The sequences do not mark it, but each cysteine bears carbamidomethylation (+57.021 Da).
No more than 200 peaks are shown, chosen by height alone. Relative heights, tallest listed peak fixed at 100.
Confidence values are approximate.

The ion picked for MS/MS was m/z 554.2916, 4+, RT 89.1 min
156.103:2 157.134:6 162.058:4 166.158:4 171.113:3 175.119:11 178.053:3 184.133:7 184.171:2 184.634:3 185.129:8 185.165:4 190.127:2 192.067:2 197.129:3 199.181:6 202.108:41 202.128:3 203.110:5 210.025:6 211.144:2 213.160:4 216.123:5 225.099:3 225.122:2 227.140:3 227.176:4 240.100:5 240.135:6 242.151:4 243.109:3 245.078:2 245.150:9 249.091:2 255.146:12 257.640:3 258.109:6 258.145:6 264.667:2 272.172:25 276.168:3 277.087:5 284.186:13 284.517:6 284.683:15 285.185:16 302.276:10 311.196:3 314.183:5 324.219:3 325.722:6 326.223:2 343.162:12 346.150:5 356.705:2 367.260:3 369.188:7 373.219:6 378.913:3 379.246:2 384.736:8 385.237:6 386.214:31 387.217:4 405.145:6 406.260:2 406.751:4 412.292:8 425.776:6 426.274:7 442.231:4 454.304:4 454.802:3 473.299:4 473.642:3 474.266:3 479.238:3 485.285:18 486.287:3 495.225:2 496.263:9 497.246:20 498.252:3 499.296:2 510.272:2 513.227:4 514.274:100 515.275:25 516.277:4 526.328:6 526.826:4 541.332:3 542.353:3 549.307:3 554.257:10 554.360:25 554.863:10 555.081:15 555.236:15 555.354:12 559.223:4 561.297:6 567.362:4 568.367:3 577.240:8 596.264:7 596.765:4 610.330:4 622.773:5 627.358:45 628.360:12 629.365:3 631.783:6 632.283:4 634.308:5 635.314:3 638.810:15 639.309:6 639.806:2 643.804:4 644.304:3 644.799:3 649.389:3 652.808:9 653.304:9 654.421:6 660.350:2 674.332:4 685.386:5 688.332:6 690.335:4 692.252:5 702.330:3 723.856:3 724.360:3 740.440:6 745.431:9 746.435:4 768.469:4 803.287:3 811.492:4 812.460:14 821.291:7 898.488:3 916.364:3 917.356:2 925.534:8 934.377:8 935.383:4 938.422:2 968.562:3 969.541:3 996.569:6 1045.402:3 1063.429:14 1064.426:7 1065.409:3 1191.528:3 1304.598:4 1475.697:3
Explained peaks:
175.119 → y1
272.172 → y2
386.214 → y3
514.274 → y4
257.640 → y4++
627.358 → y5
314.183 → y5++
740.440 → y6
811.492 → y7
258.109 → b3
405.145 → b4
692.252 → b7
821.291 → b8
934.377 → b9
1063.429 → b10
1191.528 → b11
596.264 → b11++
1304.598 → b12
652.808 → b12++
702.330 → b13++
255.146 → y2-NH3
369.188 → y3-NH3
496.263 → y4-H2O
497.246 → y4-NH3
610.330 → y5-NH3
240.100 → b3-H2O
513.227 → b6-CH4SO
559.223 → b6-H2O
803.287 → b8-H2O
916.364 → b9-H2O
1045.402 → b10-H2O
643.804 → b12-H2O++
157.134 → int AI-CO
171.113 → int VA
185.129 → int AI
185.165 → int LV-CO
199.181 → int II-CO
213.160 → int LV
227.176 → int II
240.135 → int EK-H2O
242.151 → int IQ
243.109 → int QN
245.078 → int DE
249.091 → int M[+15.9949]T
258.145 → int EK
277.087 → int EM[+15.9949]
412.292 → int KLVA
426.274 → int AIIQ
387.217 → y3 isotope
498.252 → y4-NH3 isotope
515.275 → y4 isotope
516.277 → y4 2nd isotope
596.765 → b11++ isotope
628.360 → y5 isotope
629.365 → y5 2nd isotope
644.304 → b12-H2O++ isotope
653.304 → b12++ isotope
935.383 → b9 isotope
1064.426 → b10 isotope
Plausible peptides:
1. AGEM[+15.9949]TADEIEKLVAIIQNPR: 99%
Molecular formula: C94H160N26O33S
Bond coverage: 15 of 19
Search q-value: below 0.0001
From protein: 40S ribosomal protein S18 (Esi_0174_0006, D8LGL2)
Position in protein: 96-115
Order not shown by the fragments: A1-E3, T5-D7

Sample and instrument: Sample species: Ectocarpus siliculosus. Sample details: strain: Ec32; material: histones from isolated nuclei; extract: acid-extracted histones, SDS-PAGE gel band, protease digest. Digest: trypsin. Fragmentation: HCD; instrument: Q Exactive HF-X.